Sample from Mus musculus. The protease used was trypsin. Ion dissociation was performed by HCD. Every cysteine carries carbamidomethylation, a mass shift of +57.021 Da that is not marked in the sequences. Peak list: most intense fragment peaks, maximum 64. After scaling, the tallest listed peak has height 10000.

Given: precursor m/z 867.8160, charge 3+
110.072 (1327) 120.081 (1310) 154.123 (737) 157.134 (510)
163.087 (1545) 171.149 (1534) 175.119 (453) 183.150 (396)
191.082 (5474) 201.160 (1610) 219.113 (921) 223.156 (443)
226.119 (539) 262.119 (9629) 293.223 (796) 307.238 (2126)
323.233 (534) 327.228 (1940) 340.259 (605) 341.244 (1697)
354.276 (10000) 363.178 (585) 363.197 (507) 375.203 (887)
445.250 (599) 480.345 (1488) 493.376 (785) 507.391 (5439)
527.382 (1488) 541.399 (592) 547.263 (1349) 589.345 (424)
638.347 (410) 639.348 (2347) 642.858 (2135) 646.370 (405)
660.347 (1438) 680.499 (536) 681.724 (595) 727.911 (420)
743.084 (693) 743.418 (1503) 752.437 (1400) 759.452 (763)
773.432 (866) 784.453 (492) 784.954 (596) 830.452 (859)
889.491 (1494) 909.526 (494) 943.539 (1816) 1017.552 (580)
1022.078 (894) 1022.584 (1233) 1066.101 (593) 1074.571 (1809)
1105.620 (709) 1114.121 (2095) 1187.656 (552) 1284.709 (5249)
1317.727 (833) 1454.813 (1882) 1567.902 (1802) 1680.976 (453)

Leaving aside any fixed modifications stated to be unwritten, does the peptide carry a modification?
Yes, list carbamylation on the N-terminus.

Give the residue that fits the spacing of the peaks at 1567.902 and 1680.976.
The two peaks differ by 113.074; this matches leucine or isoleucine (L/I), residue mass 113.084.

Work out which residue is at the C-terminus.
Arginine (R).

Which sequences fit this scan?
- (+43.01)-FALPSPQHILGLPIGQHIYLSTR: 90%

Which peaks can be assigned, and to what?
175.119 [y1 +R], 363.197 [y3 +ST], 639.348 [y5 +YL], 752.437 [y6 +I], 889.491 [y7 +H], 445.250 [y7(2+)], 1017.552 [y8 +Q], 1074.571 [y9 +G], 1187.656 [y10 +I], 1284.709 [y11 +P], 642.858 [y11(2+)], 1454.813 [y13 +GL], 727.911 [y13(2+)], 1567.902 [y14 +L], 784.453 [y14(2+)], 1680.976 [y15 +I], 909.526 [y16(2+) +H], 1022.078 [y18(2+) +PQ], 1114.121 [y20(2+) +PS], 743.084 [y20(3+)], 191.082 [b1 +(+43.01)-F], 262.119 [b2 +A], 375.203 [b3 +L], 1317.727 [b12], 163.087 [a1], 226.119 [PQ internal], 363.178 [PQH internal], 547.263 [PSPQH internal], 589.345 [PQHIL internal], 646.370 [PQHILG internal], 660.347 [PSPQHI internal], 110.072 [imm(H)], 120.081 [imm(F)], 743.418 [y20(3+) 13C], 784.954 [y14(2+) 13C], 1022.584 [y18(2+) 13C]